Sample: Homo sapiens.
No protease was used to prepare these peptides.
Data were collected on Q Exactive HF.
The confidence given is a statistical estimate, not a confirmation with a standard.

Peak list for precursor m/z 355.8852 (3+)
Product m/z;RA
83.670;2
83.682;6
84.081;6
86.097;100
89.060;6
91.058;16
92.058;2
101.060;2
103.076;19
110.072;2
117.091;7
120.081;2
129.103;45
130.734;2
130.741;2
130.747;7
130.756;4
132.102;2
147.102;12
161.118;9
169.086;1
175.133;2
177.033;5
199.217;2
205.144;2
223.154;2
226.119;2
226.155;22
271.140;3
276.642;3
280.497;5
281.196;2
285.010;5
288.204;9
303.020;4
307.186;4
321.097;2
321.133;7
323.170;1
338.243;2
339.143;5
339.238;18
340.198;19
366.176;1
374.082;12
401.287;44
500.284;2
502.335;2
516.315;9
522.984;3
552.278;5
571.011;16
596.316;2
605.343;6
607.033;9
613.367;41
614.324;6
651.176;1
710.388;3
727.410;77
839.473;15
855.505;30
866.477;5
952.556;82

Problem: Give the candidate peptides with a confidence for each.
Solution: LPKNPDLRI
Confidence in the match: 0.99

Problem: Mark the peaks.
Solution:
86.097  L/I immonium
952.556  y8
727.410  y6
401.287  y3
613.367  y5
855.505  y7
226.155  PK internal
340.198  PKN internal
339.238  b3
288.204  y2
161.118  b3-H2O^2+
516.315  y4
84.081  K-NH3 immonium
552.278  PKNPD internal
307.186  y5^2+
710.388  y6-NH3
132.102  y1

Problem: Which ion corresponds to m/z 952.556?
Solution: For m/z 952.556, the assignment is y8: the last 8 residues (PKNPDLRI), charge 1+.